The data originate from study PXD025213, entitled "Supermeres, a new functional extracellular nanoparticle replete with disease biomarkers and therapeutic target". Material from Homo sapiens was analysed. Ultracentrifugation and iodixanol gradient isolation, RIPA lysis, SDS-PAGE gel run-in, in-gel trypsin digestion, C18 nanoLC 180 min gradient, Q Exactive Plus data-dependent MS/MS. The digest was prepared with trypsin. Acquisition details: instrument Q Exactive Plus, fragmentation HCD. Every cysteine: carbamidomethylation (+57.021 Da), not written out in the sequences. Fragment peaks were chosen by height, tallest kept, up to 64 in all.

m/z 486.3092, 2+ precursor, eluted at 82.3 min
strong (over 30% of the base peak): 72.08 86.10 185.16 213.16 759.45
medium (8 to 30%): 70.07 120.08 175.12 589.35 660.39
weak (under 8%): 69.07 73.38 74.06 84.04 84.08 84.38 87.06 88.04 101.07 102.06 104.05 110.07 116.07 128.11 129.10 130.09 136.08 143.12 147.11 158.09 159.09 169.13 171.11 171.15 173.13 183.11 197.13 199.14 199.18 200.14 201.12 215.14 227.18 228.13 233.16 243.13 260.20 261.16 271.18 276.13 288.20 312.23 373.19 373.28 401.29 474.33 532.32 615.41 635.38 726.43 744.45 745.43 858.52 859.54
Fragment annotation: y1 (175.12), y2 (288.20), y3 (401.29), y4 (532.32), y5 (589.35), y6 (660.39), y7 (759.45), y8 (858.52), b2 (213.16), b3 (312.23), y1-NH3 (158.09), y2-NH3 (271.18), a2 (185.16), int. VA-CO (143.12), int. VA (171.11), int. VV-CO (171.15), int. VV (199.14), int. LL-CO (199.18), int. LL (227.18), int. VAG (228.13), int. AGML (373.19), imm V (72.08), imm L/I (86.10), imm M (104.05)
Match: IVVAGMLLR
Estimated probability: 0.99
Precursor mass error: +4.2 ppm; Backbone bonds with an ion: 8 of 8; Source protein: Deoxyribonuclease-1 (DNASE1, P24855); Protein positions: 236-244; Protein's organism: Homo sapiens; Observed mass: 970.604 Da; Order not shown by the fragments: none